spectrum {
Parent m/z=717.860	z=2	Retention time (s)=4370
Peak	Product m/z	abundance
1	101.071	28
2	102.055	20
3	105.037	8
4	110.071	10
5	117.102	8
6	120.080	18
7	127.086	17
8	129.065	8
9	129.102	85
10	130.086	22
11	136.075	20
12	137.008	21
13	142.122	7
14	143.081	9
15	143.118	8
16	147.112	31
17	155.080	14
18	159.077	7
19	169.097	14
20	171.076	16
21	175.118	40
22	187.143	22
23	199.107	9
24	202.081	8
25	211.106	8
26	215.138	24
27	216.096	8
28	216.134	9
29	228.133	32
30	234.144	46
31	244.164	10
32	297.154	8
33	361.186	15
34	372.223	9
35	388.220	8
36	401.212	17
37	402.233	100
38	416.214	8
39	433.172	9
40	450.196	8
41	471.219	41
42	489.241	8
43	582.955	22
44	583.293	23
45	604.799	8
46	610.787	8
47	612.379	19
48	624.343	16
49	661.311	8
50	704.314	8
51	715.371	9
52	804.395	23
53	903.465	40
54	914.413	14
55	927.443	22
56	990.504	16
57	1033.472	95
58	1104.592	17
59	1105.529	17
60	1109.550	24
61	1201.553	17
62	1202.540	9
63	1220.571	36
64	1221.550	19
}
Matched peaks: 129.102 y1-H2O, 130.086 y1-NH3, 147.112 y1, 187.143 a2, 215.138 b2, 216.134 y2-H2O, 234.144 y2, 402.233 y4, 433.172 b4, 610.787 y11++, 661.311 y12++, 804.395 y7, 903.465 y8, 1033.472 b9, 1201.553 b11, 1220.571 y11
Best hit: LTDCVVMRDPASK
Confidence: 99%
Modified residues: none
Molecular formula: C59H103N17O20S2
Intensity explained: 45%
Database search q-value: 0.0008
Residues the ladder does not order: D3-C4, M7-D9, P10-A11

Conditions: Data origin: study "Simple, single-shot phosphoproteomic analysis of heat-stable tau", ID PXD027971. Species in the dataset: Macaca mulatta and Rattus norvegicus. Protein digestion was performed with trypsin. The spectra were recorded on Q Exactive.